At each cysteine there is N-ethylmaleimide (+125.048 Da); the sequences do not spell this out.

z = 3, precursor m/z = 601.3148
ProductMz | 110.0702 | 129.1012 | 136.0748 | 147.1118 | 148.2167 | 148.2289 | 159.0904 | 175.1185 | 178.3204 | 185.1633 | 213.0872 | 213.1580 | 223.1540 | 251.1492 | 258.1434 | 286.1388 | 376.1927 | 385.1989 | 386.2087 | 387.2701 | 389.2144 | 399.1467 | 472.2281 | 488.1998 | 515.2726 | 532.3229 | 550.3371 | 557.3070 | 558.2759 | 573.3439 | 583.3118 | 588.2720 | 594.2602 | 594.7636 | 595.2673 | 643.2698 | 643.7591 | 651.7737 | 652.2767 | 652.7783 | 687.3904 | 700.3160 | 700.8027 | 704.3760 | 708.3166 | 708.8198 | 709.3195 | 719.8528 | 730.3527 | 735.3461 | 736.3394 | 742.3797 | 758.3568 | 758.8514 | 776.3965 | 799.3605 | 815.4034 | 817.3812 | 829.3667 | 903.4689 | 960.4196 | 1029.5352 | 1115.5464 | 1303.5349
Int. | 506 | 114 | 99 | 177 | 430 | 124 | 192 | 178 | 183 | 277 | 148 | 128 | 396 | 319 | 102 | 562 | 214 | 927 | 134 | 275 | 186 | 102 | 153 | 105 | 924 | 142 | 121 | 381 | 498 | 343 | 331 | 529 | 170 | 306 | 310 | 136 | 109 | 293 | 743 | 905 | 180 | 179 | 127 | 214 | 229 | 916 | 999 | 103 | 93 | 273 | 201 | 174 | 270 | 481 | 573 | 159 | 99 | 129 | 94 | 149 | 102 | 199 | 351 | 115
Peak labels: 147.1118 [y1 +K]; 704.3760 [y7]; 903.4689 [y9 +AQ]; 1115.5464 [y11 +PD]; 558.2759 [y11^2+]; 719.8528 [y14^2+ +SVH]; 776.3965 [y15^2+ +I]; 251.1492 [b2 +HI]; 550.3371 [b5 +ISV]; 687.3904 [b6 +H]; 129.1012 [y1-H2O]; 815.4034 [y8-NH3]; 532.3229 [b5-H2O]; 223.1540 [a2]; 258.1434 [internal TGV]; 110.0702 [immonium H]; 159.0904 [immonium W]
Leading candidate: HIISVHPDAQGTGVGWK
Estimated probability: 90%
Error: -2.5 ppm | Bond coverage: 7 of 16 | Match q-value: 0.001 | Specificity: one end was not made by the enzyme | Residues the ladder does not order: H1-I2, S4-V5, P7-D8, A9-Q10, G11-W16

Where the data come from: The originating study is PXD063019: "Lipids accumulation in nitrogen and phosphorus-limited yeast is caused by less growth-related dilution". The study's record names Yarrowia lipolytica and Rhodotorula toruloides. Sample conditions: strain: IFO0880; material: cells; method: label-free data-dependent acquisition, Orbitrap Fusion Lumos. The digesting enzyme was trypsin. The peptide ions were fragmented by HCD.